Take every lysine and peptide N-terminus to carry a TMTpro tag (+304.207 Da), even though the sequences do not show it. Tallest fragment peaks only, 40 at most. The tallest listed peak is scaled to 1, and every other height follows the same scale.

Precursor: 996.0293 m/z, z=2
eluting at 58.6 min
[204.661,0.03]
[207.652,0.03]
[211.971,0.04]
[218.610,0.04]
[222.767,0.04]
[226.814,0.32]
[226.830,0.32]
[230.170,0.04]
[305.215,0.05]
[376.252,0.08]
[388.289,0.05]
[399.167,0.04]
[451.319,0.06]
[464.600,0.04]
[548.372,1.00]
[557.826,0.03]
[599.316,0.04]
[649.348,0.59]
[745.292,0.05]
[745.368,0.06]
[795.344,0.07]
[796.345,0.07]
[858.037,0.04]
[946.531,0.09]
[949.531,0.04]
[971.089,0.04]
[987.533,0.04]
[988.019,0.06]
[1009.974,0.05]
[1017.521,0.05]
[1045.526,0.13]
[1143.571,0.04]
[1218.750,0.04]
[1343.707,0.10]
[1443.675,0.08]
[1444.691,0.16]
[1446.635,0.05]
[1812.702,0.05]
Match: ASADPQGNPWDPK
P(correct): 0.90
Chemical formula: C76[13C]14H137N19[15N]4O27; Intensity explained: 53%; Bond coverage: 5 of 12; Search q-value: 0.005; Measured neutral mass: 1990.044 Da; Residues the ladder does not order: S2-D4, P5-N8, P9-D11
Peak labels: 451.32 y1, 548.37 y2, 946.53 y5, 376.25 b1, 649.35 b4, 1045.53 b8, 1443.68 b11, 1017.52 a8, 399.17 int PWD, 305.22 whole tag

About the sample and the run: The peptides result from digestion with trypsin. Data acquired on Orbitrap Fusion Lumos.